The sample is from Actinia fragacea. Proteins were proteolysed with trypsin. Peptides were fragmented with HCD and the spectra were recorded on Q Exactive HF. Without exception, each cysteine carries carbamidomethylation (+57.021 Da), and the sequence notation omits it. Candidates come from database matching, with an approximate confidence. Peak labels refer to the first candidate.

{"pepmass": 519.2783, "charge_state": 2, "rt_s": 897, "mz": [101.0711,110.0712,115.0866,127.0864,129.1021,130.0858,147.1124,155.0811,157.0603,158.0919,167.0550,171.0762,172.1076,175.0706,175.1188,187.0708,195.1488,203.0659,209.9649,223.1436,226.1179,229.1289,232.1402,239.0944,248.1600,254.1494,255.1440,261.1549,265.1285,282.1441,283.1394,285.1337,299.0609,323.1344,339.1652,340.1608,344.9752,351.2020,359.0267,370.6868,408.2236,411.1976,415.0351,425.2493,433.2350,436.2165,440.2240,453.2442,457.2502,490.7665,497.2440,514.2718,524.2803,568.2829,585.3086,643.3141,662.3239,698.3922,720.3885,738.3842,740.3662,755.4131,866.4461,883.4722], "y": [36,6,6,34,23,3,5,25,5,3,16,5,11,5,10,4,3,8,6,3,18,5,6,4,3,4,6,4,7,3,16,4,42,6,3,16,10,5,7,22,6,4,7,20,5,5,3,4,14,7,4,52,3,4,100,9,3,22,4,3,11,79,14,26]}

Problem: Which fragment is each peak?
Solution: y1 +R at 175.1188; y2 +G at 232.1402; y4 +PQ at 457.2502; y5 +G at 514.2718; y6 +A at 585.3086; y7 +I at 698.3922; y8 +G at 755.4131; y9 +Q at 883.4722; y10++ +P at 490.7665; b2 +GP at 155.0811; b3 +Q at 283.1394; b4 +G at 340.1608; b5 +I at 453.2442; b6 +A at 524.2803; y1-NH3 at 158.0919; y4-NH3 at 440.2240; y5-NH3 at 497.2440; y6-NH3 at 568.2829; y8-NH3 at 738.3842; y9-NH3 at 866.4461; b3-H2O at 265.1285; b4-NH3 at 323.1344; b5-NH3 at 436.2165; a2 at 127.0864; a3 at 255.1440; a5 at 425.2493; internal-PQ at 226.1179; immonium Q at 101.0711

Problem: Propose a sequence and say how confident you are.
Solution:
#1 GPQGIAGPQGR - 99%

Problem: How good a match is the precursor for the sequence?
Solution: We calculate m/z 519.2780, so the error is +0.6 ppm.

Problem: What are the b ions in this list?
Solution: b2, b3, b4, b5 and b6.

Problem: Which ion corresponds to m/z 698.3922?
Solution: The identity of the m/z 698.3922 peak is y7: the last 7 residues (IAGPQGR), charge 1+.